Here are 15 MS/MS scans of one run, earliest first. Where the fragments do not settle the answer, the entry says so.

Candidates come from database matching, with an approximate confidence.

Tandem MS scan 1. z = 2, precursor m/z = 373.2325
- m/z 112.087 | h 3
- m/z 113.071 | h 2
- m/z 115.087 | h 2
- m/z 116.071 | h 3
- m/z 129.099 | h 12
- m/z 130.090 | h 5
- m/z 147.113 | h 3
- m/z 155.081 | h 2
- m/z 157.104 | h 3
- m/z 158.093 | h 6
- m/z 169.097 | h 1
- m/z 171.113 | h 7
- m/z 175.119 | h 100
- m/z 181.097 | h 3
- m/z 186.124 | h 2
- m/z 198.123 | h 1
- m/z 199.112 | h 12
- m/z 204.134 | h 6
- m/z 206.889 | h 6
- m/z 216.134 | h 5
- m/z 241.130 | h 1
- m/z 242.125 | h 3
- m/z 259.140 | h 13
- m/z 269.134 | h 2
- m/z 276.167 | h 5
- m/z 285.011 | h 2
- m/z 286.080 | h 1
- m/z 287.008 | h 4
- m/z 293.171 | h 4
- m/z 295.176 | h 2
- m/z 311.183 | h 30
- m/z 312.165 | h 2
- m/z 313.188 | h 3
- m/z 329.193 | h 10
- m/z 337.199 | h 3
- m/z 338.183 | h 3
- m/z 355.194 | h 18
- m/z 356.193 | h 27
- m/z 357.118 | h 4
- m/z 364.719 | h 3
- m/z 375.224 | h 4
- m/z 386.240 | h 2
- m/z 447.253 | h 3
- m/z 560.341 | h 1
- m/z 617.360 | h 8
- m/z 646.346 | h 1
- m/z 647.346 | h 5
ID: KGKEGVK
Confidence in the match: 90%
Monoisotopic mass: 744.4494 Da
Error: +1.4 ppm
Share of listed intensity explained: 5%
Peak assignments:
ion	m/z
y1	147.113
b2-17	169.097
b2	186.124
p-17^2+	364.719
y5	560.341
y6	617.360

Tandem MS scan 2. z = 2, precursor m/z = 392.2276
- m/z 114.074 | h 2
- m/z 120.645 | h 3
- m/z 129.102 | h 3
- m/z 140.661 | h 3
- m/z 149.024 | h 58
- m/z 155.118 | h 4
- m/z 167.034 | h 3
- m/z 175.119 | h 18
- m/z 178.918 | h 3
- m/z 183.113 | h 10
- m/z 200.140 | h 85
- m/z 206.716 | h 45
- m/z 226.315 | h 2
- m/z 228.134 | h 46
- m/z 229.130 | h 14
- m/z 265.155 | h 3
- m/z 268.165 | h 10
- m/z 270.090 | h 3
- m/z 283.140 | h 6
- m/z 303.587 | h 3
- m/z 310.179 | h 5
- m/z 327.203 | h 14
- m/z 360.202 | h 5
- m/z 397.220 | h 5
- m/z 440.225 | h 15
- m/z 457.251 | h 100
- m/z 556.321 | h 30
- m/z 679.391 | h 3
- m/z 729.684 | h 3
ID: NLVPGQR
Confidence in the match: 95%
Monoisotopic mass: 782.4399 Da
Error: +1.0 ppm
Share of listed intensity explained: 67%
Peak assignments:
ion	m/z
y1	175.119
a2	200.140
b2	228.134
y4^2+	229.130
PGQ internal	283.140
b3-17	310.179
b3	327.203
y3	360.202
y4-17	440.225
y4	457.251
y5	556.321

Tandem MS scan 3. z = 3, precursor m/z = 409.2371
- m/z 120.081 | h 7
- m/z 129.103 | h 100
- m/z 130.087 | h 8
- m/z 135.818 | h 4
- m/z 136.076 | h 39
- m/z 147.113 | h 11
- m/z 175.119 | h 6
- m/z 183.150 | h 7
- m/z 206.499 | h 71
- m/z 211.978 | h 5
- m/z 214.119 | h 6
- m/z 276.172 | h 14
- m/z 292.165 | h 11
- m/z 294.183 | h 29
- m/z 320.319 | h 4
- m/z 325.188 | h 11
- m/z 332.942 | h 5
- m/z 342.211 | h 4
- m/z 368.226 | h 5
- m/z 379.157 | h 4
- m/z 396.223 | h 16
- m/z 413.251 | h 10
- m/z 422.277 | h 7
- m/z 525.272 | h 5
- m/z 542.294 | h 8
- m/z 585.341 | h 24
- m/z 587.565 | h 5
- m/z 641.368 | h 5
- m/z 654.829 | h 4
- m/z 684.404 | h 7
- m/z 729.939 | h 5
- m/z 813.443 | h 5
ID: KVNAEVYKFK
Confidence in the match: 99%
Monoisotopic mass: 1224.6867 Da
Error: +2.3 ppm
Share of listed intensity explained: 72%
Peak assignments:
ion	m/z
Imm-F	120.081
y1-18	129.103
y1-17	130.087
Imm-Y	136.076
y1	147.113
VN internal	214.119
y2-18	276.172
YK internal	292.165
y2	294.183
b3-17	325.188
b3	342.211
b4-17	396.223
b4	413.251
y3	422.277
b5-17	525.272
b5	542.294
y4	585.341
b6	641.368
y5	684.404
y6	813.443

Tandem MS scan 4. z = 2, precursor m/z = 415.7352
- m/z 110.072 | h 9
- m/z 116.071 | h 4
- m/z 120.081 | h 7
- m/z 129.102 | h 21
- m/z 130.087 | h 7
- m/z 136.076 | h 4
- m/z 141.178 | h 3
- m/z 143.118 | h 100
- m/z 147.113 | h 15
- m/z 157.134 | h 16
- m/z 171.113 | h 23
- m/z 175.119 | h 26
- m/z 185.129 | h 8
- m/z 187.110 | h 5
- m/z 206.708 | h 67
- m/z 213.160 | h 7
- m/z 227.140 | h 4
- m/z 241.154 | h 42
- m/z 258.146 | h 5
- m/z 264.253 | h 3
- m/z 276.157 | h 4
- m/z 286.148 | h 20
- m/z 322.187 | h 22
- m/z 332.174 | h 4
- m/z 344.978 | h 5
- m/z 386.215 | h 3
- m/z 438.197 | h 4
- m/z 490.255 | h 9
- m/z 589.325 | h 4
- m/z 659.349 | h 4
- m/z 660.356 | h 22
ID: GIAVDVEK
Confidence in the match: 99%
Monoisotopic mass: 829.4545 Da
Error: +1.6 ppm
Share of listed intensity explained: 44%
Peak assignments:
ion	m/z
y1-18	129.102
y1-17	130.087
a2	143.118
y1	147.113
b2	171.113
y2-18	258.146
y2	276.157
y4	490.255
y5	589.325
y6	660.356

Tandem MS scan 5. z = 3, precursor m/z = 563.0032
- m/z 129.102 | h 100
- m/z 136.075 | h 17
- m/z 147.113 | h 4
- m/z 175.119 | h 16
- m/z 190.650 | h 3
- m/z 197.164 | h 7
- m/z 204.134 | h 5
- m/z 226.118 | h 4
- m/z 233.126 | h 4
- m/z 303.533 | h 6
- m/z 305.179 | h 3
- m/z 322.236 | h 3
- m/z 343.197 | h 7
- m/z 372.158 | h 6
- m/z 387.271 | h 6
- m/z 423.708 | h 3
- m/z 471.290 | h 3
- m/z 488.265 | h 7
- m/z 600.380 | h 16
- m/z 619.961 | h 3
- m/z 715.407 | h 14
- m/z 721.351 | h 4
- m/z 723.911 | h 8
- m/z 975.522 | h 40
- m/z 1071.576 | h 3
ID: KIKDVKPYDNVVIR
Confidence in the match: 90%
Monoisotopic mass: 1685.9828 Da
Error: +2.9 ppm
Share of listed intensity explained: 43%
Peak assignments:
ion	m/z
Imm-Y	136.075
y1	175.119
KDV internal	343.197
y3	387.271
KDVK internal	471.290
y8^2+	488.265
y5	600.380
y6	715.407
y8	975.522

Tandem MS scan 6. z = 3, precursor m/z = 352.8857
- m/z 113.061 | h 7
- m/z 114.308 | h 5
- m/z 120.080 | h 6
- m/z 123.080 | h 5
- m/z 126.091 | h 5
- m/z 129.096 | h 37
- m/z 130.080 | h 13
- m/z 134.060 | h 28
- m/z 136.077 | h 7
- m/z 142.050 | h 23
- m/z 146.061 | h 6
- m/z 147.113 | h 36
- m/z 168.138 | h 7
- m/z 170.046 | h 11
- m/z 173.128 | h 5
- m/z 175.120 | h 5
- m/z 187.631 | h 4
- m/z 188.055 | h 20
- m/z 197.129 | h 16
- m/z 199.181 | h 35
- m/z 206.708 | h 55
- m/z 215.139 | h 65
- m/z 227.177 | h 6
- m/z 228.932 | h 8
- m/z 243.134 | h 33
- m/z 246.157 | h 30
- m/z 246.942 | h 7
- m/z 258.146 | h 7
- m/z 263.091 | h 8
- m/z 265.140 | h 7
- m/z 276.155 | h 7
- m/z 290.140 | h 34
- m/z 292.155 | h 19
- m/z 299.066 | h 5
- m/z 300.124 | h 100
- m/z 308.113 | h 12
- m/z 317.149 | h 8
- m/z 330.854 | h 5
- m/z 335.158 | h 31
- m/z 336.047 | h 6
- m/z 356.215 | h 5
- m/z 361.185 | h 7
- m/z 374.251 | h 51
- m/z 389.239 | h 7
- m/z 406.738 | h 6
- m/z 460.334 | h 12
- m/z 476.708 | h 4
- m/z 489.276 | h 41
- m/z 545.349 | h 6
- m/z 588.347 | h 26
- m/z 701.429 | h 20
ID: IIEIVDARK
Confidence in the match: 99%
Monoisotopic mass: 1055.6339 Da
Error: +1.3 ppm
Share of listed intensity explained: 25%
Peak assignments:
ion	m/z
y1	147.113
y3^2+	187.631
a2	199.181
b2	227.177
b3	356.215
y3	374.251
y7-18^2+	406.738
y4	489.276
y5	588.347
y6	701.429

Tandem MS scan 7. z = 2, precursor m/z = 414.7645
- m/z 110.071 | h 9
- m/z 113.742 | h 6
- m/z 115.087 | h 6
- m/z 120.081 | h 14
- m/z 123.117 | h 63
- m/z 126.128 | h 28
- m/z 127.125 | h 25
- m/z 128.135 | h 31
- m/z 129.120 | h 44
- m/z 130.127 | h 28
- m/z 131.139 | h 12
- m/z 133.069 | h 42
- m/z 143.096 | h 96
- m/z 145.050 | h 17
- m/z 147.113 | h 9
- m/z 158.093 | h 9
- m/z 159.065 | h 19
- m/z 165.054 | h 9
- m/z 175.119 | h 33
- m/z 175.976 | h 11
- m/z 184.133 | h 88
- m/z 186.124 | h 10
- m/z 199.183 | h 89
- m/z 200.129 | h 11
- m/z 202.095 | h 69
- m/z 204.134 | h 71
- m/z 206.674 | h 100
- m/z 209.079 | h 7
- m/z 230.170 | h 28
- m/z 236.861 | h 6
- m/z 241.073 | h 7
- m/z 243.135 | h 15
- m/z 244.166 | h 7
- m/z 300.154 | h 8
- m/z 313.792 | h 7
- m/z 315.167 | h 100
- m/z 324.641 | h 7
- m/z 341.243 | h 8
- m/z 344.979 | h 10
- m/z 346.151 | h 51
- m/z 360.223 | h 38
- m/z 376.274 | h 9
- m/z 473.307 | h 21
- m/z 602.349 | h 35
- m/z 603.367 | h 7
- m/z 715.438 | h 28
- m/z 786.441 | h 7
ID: ILELGVGK
Confidence in the match: 99%
Monoisotopic mass: 827.5117 Da
Error: +3.4 ppm
Share of listed intensity explained: 23%
Peak assignments:
ion	m/z
y1	147.113
y2-18	186.124
a2	199.183
y2	204.134
ELG internal	300.154
y4	360.223
y5	473.307
y6	602.349
y7	715.438

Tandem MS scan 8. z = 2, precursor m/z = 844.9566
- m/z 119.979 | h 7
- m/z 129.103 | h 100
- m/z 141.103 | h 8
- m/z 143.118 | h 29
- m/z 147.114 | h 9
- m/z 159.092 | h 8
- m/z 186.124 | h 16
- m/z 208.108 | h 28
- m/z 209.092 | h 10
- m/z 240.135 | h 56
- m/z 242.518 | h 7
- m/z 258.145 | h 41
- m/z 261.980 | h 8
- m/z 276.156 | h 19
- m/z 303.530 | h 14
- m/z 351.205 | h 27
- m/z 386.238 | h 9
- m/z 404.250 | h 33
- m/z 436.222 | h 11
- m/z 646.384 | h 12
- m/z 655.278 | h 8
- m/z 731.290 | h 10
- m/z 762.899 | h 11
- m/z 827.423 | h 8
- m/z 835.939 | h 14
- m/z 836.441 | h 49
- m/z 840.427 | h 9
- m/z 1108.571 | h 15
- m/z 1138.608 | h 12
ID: QPGLGKFEWIEKEK
Confidence in the match: 90%
Monoisotopic mass: 1687.8934 Da
Error: +3.1 ppm
Share of listed intensity explained: 67%
Peak assignments:
ion	m/z
y1-18	129.103
y1	147.114
Imm-W	159.092
GK internal	186.124
b2-18	208.108
b2-17	209.092
y2-18	258.145
y2	276.156
y3-18	386.238
y3	404.250
b5-17	436.222
y5	646.384
b13-18^2+	762.899
p-17^2+	836.441
b8-17	840.427
y8	1108.571
b10-18	1138.608

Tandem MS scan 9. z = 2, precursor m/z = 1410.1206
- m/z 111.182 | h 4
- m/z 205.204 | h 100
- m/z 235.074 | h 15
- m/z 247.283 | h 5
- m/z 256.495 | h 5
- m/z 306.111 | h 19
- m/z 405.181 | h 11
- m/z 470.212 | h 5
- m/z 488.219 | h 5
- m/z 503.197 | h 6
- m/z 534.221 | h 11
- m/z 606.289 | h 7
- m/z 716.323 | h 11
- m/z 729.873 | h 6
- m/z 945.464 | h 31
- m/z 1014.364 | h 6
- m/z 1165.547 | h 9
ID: M(+15.99)SAVEVTVPDTYDDDGYPIEGGVMDK
Confidence in the match: 90%
Monoisotopic mass: 2818.2201 Da
Error: +2.3 ppm
Share of listed intensity explained: 44%
Peak assignments:
ion	m/z
b2	235.074
b3	306.111
b4	405.181
b5	534.221
y6	606.289
b7-18	716.323
y9	945.464
y11	1165.547

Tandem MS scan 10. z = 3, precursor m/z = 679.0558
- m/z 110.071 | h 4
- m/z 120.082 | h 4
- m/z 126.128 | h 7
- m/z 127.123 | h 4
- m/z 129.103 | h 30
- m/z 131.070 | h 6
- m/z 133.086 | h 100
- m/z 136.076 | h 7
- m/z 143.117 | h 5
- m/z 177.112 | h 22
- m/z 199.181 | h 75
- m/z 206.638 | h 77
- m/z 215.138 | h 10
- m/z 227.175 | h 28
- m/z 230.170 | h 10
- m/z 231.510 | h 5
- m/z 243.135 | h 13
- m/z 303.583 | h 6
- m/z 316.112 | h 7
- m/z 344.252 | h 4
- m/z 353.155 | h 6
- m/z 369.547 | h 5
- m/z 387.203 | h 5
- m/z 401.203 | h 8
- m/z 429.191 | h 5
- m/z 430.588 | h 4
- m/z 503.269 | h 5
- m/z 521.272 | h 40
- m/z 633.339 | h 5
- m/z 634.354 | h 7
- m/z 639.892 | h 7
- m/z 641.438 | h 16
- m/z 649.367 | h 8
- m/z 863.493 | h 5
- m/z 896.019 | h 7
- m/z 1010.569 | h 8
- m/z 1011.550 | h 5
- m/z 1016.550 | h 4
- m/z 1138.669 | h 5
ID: LLEEGIIEKFTIKPNYK
Confidence in the match: 90%
Monoisotopic mass: 2034.1401 Da
Error: +2.7 ppm
Share of listed intensity explained: 38%
Peak assignments:
ion	m/z
Imm-F	120.082
y1-18	129.103
Imm-Y	136.076
a2	199.181
b2	227.175
EEG internal	316.112
y4	521.272
y10^2+	634.354
y5	649.367
y7	863.493
y8	1010.569
y9	1138.669

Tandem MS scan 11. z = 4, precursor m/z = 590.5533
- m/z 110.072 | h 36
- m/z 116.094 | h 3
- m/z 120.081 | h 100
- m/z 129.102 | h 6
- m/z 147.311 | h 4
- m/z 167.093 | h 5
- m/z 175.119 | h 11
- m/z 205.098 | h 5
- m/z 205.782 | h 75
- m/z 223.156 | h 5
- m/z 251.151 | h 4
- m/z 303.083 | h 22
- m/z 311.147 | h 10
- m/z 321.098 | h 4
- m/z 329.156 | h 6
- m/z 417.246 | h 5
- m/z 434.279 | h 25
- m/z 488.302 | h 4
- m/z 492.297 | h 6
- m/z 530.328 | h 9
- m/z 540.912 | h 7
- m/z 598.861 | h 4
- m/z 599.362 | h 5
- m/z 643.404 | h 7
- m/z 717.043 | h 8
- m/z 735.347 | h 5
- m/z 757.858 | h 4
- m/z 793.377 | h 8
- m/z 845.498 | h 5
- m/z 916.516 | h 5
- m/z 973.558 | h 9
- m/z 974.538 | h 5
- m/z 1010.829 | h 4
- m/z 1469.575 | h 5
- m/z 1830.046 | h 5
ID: FGEM(+15.99)ERDVLVGHGAAMLLIER
Confidence in the match: 90%
Monoisotopic mass: 2358.1824 Da
Error: +0.7 ppm
Share of listed intensity explained: 47%
Peak assignments:
ion	m/z
Imm-H	110.072
Imm-F	120.081
y1	175.119
b2	205.098
y3	417.246
y4	530.328
y5	643.404
b14^2+	757.858
b15^2+	793.377
y7	845.498
y8	916.516
y9	973.558

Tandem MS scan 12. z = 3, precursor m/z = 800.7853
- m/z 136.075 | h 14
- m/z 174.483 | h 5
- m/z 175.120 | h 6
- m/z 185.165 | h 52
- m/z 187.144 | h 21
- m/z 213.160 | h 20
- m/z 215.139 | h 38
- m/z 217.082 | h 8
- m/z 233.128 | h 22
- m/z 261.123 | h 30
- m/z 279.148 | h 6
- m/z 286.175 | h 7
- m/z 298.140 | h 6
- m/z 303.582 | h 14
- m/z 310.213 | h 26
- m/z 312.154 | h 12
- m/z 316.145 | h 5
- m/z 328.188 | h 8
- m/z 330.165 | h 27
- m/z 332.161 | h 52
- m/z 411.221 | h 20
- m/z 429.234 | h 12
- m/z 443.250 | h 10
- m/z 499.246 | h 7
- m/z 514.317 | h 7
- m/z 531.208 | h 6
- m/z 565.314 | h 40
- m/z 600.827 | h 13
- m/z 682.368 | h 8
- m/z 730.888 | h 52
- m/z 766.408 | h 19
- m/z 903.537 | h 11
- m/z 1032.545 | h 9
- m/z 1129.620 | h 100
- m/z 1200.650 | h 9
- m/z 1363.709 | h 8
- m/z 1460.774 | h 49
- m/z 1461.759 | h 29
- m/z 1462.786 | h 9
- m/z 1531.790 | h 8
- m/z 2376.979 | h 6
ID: LVDTLITLAPYAPEGSKIETIR
Confidence in the match: 90%
Monoisotopic mass: 2399.3312 Da
Error: +1.2 ppm
Share of listed intensity explained: 84%
Peak assignments:
ion	m/z
Imm-Y	136.075
y1	175.120
a2	185.165
TL-28 internal	187.144
b2	213.160
TL internal	215.139
DT internal	217.082
PY-28 internal	233.128
PY internal	261.123
TLA internal	286.175
APE internal	298.140
DTL-18 internal	312.154
b3	328.188
DTL internal	330.165
APY internal	332.161
b4-18	411.221
b4	429.234
DTLI internal	443.250
y10^2+	565.314
y11^2+	600.827
y12^2+	682.368
y13^2+	730.888
y14^2+	766.408
y8	903.537
y10	1129.620
y11	1200.650
y12	1363.709
y13	1460.774
y14	1531.790

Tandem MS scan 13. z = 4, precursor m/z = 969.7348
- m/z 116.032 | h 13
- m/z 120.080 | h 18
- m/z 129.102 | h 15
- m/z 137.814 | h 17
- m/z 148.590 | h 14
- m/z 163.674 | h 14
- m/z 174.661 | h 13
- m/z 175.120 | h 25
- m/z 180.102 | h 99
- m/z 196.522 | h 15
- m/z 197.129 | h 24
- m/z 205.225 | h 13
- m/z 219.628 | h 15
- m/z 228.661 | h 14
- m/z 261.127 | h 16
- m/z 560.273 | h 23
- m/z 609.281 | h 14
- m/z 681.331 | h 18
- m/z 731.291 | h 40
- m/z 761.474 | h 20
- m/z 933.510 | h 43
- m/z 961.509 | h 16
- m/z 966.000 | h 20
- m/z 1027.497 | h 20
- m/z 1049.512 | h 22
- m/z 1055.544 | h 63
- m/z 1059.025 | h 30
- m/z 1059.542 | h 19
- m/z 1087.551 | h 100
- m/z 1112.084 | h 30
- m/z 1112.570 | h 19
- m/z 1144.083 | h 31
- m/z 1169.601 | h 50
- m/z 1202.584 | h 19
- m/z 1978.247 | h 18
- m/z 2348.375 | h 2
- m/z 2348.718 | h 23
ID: IM(+15.99)DSNKETLANQLDIGWTVERHLM(+15.99)DGDIVLFNR
Confidence in the match: 90%
Monoisotopic mass: 3874.8982 Da
Error: +3.1 ppm
Share of listed intensity explained: 48%
Peak assignments:
ion	m/z
Imm-F	120.080
y1	175.120
b2-64	197.129
b2	261.127
b10^2+	560.273
b12^2+	681.331
y6	761.474
y8	933.510
y16^2+	966.000
y18-64^2+	1055.544
y17^2+	1059.025
y18^2+	1087.551
y19-64^2+	1112.084
y19^2+	1144.083

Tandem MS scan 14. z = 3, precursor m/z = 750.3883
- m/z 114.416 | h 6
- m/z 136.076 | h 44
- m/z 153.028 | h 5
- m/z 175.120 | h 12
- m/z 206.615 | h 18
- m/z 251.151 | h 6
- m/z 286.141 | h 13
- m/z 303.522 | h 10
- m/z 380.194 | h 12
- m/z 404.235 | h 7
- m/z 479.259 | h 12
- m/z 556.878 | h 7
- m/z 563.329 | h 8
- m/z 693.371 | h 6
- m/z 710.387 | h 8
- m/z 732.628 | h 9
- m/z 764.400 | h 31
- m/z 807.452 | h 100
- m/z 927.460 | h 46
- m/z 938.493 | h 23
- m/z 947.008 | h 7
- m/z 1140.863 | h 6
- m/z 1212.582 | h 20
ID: IHEVVEGYVADVMPFGAFIR
Confidence in the match: 99%
Monoisotopic mass: 2248.1351 Da
Error: +3.6 ppm
Share of listed intensity explained: 84%
Peak assignments:
ion	m/z
Imm-Y	136.076
y1	175.120
b2	251.151
VEG internal	286.141
b3	380.194
y7^2+	404.235
b4	479.259
y5	563.329
y6-17	693.371
y6	710.387
b7	764.400
y7	807.452
b8	927.460
y8	938.493
b11	1212.582

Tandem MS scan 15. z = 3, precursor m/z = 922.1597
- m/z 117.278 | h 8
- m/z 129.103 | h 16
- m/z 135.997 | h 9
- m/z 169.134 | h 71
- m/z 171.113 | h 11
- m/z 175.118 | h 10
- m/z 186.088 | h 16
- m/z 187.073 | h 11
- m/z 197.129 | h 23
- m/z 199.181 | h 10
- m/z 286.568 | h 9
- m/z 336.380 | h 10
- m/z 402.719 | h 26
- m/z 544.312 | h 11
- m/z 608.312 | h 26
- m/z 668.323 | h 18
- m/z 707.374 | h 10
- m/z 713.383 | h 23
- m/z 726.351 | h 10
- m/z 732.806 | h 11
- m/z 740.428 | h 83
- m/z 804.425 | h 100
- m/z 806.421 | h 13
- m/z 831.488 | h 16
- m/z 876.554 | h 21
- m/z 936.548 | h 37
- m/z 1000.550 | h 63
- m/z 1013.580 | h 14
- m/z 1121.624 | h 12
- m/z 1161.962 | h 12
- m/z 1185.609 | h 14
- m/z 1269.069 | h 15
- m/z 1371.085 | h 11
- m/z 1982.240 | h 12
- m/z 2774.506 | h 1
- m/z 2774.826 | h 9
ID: GEVDNLNGVIENVLIGQPVPVGTGM(+15.99)VK
Confidence in the match: 60%
Peak assignments:
ion	m/z
y1-18	129.103
b2	187.073
y8^2+	402.719
y6-64	544.312
y6	608.312
y7	707.374
y8-64	740.428
y8	804.425
y10-64	936.548
y10	1000.550
y12-64	1121.624
y12	1185.609

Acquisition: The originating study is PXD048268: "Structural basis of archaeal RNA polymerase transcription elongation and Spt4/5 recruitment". Source organism: Pyrococcus furiosus. Experimental condition: material: His-tag affinity eluate from cell lysate; genotype: His-tagged rpoD (RNA polymerase subunit D); treatment: pulldown bait: His-tagged RNA polymerase; time: 12 hours growth; medium: half-strength SME with yeast extract, peptone, pyruvate; setting: 95 °C, anaerobic. Digestion was done with trypsin. Acquisition instrument: Q Exactive HF.